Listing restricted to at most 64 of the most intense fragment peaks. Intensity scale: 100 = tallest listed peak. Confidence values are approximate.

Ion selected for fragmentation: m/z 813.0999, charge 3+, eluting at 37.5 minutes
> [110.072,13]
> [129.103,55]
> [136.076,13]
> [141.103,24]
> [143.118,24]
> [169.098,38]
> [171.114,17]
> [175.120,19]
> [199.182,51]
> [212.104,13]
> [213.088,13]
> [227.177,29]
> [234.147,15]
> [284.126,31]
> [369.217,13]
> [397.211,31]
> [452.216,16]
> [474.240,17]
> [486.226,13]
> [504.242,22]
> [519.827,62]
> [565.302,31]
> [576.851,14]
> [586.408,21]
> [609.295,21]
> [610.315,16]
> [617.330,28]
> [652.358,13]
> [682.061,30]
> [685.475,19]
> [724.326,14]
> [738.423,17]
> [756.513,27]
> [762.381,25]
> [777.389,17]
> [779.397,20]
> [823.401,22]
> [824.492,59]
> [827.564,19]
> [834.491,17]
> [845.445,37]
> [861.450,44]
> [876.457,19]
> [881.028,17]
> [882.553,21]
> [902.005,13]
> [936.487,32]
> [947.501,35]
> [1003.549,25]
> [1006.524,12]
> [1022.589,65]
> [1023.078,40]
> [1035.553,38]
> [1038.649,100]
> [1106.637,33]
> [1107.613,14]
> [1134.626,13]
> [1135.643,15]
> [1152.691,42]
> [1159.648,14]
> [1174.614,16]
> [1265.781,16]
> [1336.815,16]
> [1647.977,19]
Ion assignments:
| m/z | ion |
|---|---|
| 175.120 | y1 |
| 609.295 | y5 |
| 724.326 | y6 |
| 823.401 | y7 |
| 936.487 | y8 |
| 1035.553 | y9 |
| 1134.626 | y10 |
| 486.226 | b4 |
| 762.381 | b6 |
| 861.450 | b7 |
| 136.076 | imm Y |
Matches: {"RDVDYIVKEGQVVIVDEFTGR": "secure, 99%"}
Theoretical neutral mass: 2436.2649 Da
Cleavages seen: 10 of 20
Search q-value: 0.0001
From protein: Protein translocase subunit SecA (secA, Q72DV4)
Species: Nitratidesulfovibrio vulgaris
Precursor neutral mass: 2436.278 Da
Order not shown by the fragments: R1-D4, Y5-I6, K8-Q11, E17-G20
Apparently also in the isolation window: LLPAPADLPDVALNPNAAVVLAKR, 3+, precursor 813.48. Ions: b2 227.177, y5 586.408, y6 685.475, y7 756.513, b10 1003.549, y10 1038.649, y11 1152.691, y12 1265.781, y13 1336.815

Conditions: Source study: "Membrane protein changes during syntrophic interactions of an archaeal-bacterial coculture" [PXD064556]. Species listed for the study: Nitratidesulfovibrio vulgaris str. Hildenborough and Methanococcus maripaludis S2. Recorded for this sample: material: whole cells; medium: CCMA medium, anaerobic, 37 °C; time: stationary phase. Proteolysis was carried out with trypsin. Tandem mass spectra were obtained on Orbitrap Exploris 480 by means of HCD fragmentation.